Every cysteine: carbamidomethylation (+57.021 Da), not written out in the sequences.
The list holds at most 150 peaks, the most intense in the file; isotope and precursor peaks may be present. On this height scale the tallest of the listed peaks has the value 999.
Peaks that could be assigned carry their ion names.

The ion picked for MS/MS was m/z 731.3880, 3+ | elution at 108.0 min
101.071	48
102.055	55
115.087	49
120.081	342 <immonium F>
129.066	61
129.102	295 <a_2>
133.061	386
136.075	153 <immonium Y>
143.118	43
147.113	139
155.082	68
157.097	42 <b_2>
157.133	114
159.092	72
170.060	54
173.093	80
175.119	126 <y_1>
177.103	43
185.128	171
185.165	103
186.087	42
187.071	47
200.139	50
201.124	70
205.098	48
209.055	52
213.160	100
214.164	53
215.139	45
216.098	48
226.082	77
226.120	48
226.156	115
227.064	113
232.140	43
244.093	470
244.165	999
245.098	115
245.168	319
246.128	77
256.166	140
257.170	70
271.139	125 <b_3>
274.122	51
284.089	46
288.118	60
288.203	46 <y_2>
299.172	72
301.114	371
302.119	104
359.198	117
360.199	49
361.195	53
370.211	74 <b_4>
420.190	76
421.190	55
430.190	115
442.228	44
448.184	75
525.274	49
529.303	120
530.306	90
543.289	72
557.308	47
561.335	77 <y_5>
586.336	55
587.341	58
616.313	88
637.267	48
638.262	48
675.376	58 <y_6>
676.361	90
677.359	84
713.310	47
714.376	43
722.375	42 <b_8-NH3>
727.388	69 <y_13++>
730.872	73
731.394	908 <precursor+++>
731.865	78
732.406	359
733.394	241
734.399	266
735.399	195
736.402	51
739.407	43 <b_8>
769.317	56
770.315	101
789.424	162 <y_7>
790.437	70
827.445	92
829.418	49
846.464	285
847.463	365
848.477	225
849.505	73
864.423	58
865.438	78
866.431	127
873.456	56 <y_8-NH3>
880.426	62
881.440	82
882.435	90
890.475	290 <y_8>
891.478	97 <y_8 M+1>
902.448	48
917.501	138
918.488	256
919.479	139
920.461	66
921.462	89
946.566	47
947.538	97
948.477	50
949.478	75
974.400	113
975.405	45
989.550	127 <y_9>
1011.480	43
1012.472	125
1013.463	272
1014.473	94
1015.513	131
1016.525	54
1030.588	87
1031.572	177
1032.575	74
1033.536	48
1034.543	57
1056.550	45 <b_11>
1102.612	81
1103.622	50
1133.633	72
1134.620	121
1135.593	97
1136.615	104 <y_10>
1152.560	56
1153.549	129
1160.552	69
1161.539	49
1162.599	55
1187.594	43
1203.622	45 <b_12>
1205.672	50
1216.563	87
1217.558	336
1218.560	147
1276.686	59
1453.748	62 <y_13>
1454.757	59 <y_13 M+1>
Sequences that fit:
1. GVNVNAIAPGYFVTNNTTALR	0.99
Modifications: none
Molecular formula: C97H154N28O30
Theoretical neutral mass: 2191.1386 Da
Precursor error: +1.6 ppm
Share of listed intensity explained: 20%
Cleavages seen: 12 of 20
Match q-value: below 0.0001
Precursor neutral mass: 2191.142 Da
Residues the ladder does not order: G1-V2, N5-A8, P9-Y11, T17-A19
Probably mixed in: DQGFM[Oxidation]MGFGIDPK/2 at m/z 729.82, with y_1 147.113, b_2 244.093, y_2 244.165, b_3 301.114, b_4 448.184, y_5 529.303, y_7 733.394

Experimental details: Protein cleavage by trypsin. Spectra from Orbitrap Exploris 480, fragmentation method HCD.